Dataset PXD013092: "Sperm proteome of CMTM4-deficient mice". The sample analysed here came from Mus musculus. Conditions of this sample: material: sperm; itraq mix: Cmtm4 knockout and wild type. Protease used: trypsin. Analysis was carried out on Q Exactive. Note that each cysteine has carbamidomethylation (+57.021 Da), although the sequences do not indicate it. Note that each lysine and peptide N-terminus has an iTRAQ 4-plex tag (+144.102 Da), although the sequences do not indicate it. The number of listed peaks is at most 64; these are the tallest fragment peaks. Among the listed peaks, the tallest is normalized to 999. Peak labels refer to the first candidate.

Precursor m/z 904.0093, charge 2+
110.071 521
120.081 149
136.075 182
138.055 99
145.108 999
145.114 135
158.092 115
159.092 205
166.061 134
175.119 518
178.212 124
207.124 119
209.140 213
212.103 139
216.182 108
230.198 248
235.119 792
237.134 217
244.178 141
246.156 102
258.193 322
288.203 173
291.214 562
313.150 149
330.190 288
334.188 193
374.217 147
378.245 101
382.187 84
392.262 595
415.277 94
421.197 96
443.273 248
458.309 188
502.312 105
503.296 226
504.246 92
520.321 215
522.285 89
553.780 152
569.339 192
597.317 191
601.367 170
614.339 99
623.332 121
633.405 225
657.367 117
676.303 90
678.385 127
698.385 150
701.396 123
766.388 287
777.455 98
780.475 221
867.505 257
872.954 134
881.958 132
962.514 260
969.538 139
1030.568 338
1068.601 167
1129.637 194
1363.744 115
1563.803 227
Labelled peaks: 291.214 = y1, 392.262 = y2, 520.321 = y3, 633.405 = y4, 780.475 = y5, 867.505 = y6, 1030.568 = y7, 1129.637 = y8, 1363.744 = y10, 258.193 = b1, 678.385 = b4, 777.455 = b5, 502.312 = y3-H2O, 503.296 = y3-NH3, 230.198 = a1, 334.188 = int PHV, 421.197 = int WPH, 110.071 = immonium H, 120.081 = immonium F, 136.075 = immonium Y, 159.092 = immonium W, 145.108 = whole tag
Match: IWPHVYSFLQTK
Match confidence: high, 99%
Alternative assignments: n/a
Formula: C83[13C]6H131N19[15N]2O19 | Mass error: -1.7 ppm | Intensity explained: 46% | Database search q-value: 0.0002 | From protein: GTP:AMP phosphotransferase AK3, mitochondrial (Ak3, Q9WTP7) | Organism: Mus musculus | Measured neutral mass: 1806.004 Da